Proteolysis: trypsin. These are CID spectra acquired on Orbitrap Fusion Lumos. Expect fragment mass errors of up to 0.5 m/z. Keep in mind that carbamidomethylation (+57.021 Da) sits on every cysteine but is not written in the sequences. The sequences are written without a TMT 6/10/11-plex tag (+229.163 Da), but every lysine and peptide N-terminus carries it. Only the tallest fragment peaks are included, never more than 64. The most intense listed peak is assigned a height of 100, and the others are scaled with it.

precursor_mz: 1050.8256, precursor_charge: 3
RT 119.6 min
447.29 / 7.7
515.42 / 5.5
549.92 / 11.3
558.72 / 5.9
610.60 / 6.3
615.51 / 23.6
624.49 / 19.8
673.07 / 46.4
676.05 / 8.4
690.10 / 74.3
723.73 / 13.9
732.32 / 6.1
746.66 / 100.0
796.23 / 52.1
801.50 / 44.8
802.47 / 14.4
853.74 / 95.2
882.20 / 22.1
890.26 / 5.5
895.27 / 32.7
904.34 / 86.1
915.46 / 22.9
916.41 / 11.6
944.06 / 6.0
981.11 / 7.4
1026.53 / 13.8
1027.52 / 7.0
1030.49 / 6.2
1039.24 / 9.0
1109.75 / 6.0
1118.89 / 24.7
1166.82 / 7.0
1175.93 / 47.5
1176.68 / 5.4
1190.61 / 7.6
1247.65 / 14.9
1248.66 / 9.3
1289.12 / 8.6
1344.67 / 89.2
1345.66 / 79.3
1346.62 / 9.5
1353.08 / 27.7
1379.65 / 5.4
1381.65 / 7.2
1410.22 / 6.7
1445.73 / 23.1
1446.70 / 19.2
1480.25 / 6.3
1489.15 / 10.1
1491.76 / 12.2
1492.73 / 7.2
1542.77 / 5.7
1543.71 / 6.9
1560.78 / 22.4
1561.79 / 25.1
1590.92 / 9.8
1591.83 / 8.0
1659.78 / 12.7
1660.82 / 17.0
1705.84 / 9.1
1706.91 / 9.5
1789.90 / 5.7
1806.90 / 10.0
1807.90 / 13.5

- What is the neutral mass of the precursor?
  By the relation M = (m/z − 1.00728) × 3, M is 3149.455 Da.

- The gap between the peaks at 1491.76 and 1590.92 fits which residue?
  The distance between the peaks is 99.16, which fits the residue mass of valine (V), 99.07.

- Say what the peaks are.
  447.29 -> y5; 801.50 -> y8; 915.46 -> y9; 1190.61 -> y11; 1344.67 -> y13; 673.07 -> y13++; 1445.73 -> y14; 723.73 -> y14++; 1560.78 -> y15; 1659.78 -> y16; 558.72 -> b8++; 690.10 -> b10++; 1491.76 -> b11; 746.66 -> b11++; 1590.92 -> b12; 796.23 -> b12++; 1705.84 -> b13; 853.74 -> b13++; 1806.90 -> b14; 904.34 -> b14++; 981.11 -> b16++; 1118.89 -> b18++; 1175.93 -> b19++; 1353.08 -> b22++; 1489.15 -> b26++; 1026.53 -> y10-NH3; 1542.77 -> y15-H2O; 1543.71 -> y15-NH3; 1789.90 -> b14-NH3; 895.27 -> b14-H2O++; 1109.75 -> b18-H2O++; 1166.82 -> b19-H2O++; 615.51 -> b9-H2O++ or y12-H2O++; 624.49 -> b9++ or y12++; 1247.65 -> y12 or b9; 802.47 -> y8 13C; 916.41 -> y9 13C; 1027.52 -> y10-NH3 13C; 1345.66 -> y13 13C; 1446.70 -> y14 13C; 1492.73 -> b11 13C; 1561.79 -> y15 13C; 1591.83 -> b12 13C; 1706.91 -> b13 13C; 1807.90 -> b14 13C

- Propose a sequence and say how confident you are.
  SSQHSLCSMMIVDTPGFQNPEQGGSAR
Match confidence: 0.99

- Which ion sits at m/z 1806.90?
  The ion b14 gives the peak at m/z 1806.90; it corresponds to the first 14 residues (SSQHSLCSMMIVDT), charge 1+.

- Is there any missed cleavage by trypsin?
  None were missed.

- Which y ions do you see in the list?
  y5, y8, y9, y11, y13, y14, y15 and y16.

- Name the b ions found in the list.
  b8, b10, b11, b12, b13, b14, b16, b18, b19, b22 and b26.